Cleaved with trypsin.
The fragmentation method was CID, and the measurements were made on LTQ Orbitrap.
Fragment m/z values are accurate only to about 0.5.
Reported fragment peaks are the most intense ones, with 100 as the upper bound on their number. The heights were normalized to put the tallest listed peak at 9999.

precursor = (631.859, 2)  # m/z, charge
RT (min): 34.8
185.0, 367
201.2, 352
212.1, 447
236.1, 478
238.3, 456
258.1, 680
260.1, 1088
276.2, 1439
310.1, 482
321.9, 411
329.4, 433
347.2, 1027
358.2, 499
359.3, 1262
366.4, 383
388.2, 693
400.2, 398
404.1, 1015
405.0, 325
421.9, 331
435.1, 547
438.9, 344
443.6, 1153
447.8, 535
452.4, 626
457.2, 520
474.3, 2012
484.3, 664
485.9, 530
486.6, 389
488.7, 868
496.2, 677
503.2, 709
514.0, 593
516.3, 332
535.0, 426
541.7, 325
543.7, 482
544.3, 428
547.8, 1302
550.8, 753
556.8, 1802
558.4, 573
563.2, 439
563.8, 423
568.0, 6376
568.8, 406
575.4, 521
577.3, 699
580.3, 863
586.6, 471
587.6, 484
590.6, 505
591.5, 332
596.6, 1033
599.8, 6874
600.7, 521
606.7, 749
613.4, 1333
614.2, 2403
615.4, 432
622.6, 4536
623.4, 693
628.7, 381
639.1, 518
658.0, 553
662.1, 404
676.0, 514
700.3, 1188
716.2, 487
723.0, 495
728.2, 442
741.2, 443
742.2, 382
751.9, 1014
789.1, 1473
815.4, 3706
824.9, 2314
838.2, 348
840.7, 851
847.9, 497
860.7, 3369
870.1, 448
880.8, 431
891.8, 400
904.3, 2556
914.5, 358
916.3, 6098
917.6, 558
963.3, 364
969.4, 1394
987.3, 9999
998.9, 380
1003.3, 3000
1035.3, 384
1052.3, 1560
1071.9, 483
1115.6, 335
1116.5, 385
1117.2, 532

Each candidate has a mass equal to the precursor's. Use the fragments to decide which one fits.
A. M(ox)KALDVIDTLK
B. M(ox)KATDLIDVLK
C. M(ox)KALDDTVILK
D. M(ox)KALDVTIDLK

Choose B, M(ox)KATDLIDVLK. Matched b and y ions: 10 for A, 20 for B, 10 for C and 12 for D.

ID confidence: confident
Fragment ions:
* 258.1 = b2-18
* 260.1 = y2
* 276.2 = b2
* 347.2 = b3
* 359.3 = y3
* 474.3 = y4
* 563.2 = b5
* 622.6 = precursor-18(2+)
* 700.3 = y6
* 789.1 = b7
* 815.4 = y7
* 904.3 = b8
* 916.3 = y8
* 969.4 = y9-18
* 987.3 = y9
* 1003.3 = b9
* 1115.6 = y10
* 1116.5 = b10